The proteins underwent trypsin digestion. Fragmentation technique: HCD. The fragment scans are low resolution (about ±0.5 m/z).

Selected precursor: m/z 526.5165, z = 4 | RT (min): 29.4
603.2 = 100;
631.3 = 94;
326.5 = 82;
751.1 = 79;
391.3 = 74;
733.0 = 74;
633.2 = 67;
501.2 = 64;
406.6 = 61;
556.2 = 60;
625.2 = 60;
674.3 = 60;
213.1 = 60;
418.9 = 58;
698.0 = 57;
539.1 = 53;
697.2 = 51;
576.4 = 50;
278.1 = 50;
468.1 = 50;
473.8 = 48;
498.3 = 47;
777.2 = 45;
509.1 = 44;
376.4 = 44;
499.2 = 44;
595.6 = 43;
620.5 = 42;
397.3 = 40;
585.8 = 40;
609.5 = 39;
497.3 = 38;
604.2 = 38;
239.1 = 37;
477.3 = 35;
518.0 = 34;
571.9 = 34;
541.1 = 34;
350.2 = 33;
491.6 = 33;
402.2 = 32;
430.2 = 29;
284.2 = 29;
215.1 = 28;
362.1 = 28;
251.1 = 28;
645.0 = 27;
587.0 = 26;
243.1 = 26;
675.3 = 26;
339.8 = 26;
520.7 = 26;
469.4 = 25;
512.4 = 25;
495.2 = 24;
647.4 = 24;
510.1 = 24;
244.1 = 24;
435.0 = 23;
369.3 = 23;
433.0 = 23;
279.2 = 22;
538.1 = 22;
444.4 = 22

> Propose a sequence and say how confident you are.
VIHTYHIEGAGGGHAPDIMK
Reliability: secure, 99%
Alternatives: none in contention

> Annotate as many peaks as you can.
ion	m/z
y2	278.1
y5	603.2
y6	674.3
y8++	435.0
y10++	491.6
y13++	620.5
b2	213.1
b3	350.2
b7++	433.0
b8++ or y15+++	497.3
y5 iso1	604.2
y6 iso1	675.3

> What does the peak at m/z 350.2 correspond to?
Identity of m/z 350.2: b3 - the first 3 residues (VIH), charge 1+.

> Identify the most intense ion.
Ion: y5. m/z: 603.2. Corresponds to the last 5 residues (PDIMK), charge 1+.